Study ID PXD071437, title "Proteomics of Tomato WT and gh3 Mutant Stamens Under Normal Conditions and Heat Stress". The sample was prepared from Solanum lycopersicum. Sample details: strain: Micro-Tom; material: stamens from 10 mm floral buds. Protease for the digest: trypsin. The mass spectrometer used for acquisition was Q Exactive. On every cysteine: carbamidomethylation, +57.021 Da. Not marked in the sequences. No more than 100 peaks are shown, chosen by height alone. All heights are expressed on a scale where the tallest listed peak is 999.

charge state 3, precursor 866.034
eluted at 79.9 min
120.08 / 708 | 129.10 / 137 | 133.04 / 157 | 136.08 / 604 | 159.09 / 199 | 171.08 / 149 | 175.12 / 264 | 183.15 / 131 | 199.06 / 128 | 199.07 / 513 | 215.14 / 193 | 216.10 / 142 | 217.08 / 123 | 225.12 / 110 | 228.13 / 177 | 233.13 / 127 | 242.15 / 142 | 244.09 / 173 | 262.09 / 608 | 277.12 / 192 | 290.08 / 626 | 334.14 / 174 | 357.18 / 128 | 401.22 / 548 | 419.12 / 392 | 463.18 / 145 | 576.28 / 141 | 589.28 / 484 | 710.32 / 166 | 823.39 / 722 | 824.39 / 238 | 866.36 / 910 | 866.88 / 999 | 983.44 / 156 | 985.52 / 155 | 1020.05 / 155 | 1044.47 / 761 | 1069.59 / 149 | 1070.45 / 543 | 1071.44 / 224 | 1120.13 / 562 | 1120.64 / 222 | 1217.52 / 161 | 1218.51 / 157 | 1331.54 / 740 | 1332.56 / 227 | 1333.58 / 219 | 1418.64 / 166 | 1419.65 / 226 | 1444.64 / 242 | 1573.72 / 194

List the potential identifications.
CEETGIDAFEINFSCPHGMPER
Conf.: high
Lower-ranked matches: n/a

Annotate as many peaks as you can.
175.12 y1, 401.22 y3, 589.28 y5, 823.39 y7, 983.44 y8, 1070.45 y9, 1217.52 y10, 1331.54 y11, 1444.64 y12, 1573.72 y13, 290.08 b2, 419.12 b3, 133.04 a1, 262.09 a2, 228.13 int(IN), 277.12 int(FE), 334.14 int(DAF), 357.18 int(EIN), 463.18 int(DAFE), 120.08 immonium F, 824.39 y7+i, 1071.44 y9+i, 1218.51 y10+i

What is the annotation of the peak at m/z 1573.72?
The peak at m/z 1573.72 belongs to y13, i.e. the last 13 residues (EINFSCPHGMPER), charge 1+.

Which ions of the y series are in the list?
y1, y3, y5, y7, y8, y9, y10, y11, y12 and y13.

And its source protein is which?
dihydropyrimidine dehydrogenase (NADP(+)) (PYD1A, Q8H6B5), residues 179 to 200 (shared; other genes: 1).